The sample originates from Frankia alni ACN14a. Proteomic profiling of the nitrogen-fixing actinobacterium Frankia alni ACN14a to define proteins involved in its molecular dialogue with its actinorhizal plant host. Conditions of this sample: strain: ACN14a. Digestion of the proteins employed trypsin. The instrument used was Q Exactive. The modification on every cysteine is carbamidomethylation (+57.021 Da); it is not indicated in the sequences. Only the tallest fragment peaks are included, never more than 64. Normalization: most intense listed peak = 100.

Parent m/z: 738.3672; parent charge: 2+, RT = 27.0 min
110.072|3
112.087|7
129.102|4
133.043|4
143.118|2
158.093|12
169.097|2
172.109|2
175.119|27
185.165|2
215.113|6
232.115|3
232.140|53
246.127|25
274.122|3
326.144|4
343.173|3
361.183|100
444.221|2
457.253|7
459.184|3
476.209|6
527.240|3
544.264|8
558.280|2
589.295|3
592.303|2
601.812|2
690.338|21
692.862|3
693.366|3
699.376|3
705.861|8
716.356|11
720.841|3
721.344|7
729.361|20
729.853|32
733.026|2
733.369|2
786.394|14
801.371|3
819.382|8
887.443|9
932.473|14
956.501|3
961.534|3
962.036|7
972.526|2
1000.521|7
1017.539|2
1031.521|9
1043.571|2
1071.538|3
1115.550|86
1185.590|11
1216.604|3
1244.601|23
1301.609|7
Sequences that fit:
1. CINRLETIDEGR (near certain, 99%)
Formula: C59H102N20O22S | Source protein: ABC-type polar-amino-acid transporter (gluA, Q0RDX1) | Organism: Frankia alni | Precursor neutral mass: 1474.720 Da
Labelled peaks: imm(R-NH3) = 112.09 | a1 = 133.04 | y1-NH3 = 158.09 | y1 = 175.12 | y2-NH3 = 215.11 | y2 = 232.14 | a2 = 246.13 | b2 = 274.12 | y3-H2O = 343.17 | y3 = 361.18 | b7 2+ = 444.22 | y4-NH3 = 459.18 | y4 = 476.21 | b4-NH3 = 527.24 | b4 = 544.26 | b9 2+ = 558.28 | y5 = 589.30 | y10 2+ = 601.81 | y6 = 690.34 | prec-H2O 2+ = 729.36 | prec-NH3 2+ = 729.85 | b6 = 786.39 | y7-H2O = 801.37 | y7 = 819.38 | b7 = 887.44 | y8 = 932.47 | a8 = 972.53 | b8 = 1000.52 | y9-NH3 = 1071.54 | b9 = 1115.55 | y10-NH3 = 1185.59 | a10 = 1216.60 | b10 = 1244.60 | b11 = 1301.61